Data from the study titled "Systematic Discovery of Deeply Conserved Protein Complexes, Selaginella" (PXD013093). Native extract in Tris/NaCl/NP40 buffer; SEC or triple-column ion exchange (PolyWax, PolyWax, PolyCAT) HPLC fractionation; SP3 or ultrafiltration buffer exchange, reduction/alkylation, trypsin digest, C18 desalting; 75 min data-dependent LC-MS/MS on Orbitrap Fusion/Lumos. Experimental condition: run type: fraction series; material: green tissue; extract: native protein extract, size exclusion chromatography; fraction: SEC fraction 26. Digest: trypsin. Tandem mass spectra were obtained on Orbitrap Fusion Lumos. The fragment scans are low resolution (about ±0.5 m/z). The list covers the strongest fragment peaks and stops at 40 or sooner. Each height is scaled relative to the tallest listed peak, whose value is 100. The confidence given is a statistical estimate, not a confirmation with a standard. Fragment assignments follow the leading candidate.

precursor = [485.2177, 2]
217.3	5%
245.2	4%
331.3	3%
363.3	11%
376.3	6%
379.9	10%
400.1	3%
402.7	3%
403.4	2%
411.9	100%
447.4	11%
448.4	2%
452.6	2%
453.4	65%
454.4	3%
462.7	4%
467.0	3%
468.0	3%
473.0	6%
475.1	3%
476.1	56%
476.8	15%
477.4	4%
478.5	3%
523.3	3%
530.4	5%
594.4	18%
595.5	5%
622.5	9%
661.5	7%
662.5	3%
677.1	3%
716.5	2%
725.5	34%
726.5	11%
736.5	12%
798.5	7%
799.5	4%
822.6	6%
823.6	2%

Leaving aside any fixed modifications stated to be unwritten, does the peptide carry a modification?
Yep: oxidation on M4.

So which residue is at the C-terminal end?
R, arginine.

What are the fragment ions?
y7++ at 411.9; prec-H2O++ at 476.1; y6 at 725.5; y5 or b5 at 594.4; y6++ at 363.3; y6 iso1 at 726.5; y4 at 447.4; y7 at 822.6; a2 at 217.3; b4 at 523.3; y4 iso1 at 448.4; y7 iso1 at 823.6

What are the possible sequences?
FPMM[Oxidation]ANSR 0.85; else FPM[Oxidation]MANSR 0.15

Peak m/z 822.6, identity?
Ion y7 is the peak at m/z 822.6: the last 7 residues (PMMANSR), charge 1+.

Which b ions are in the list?
b4.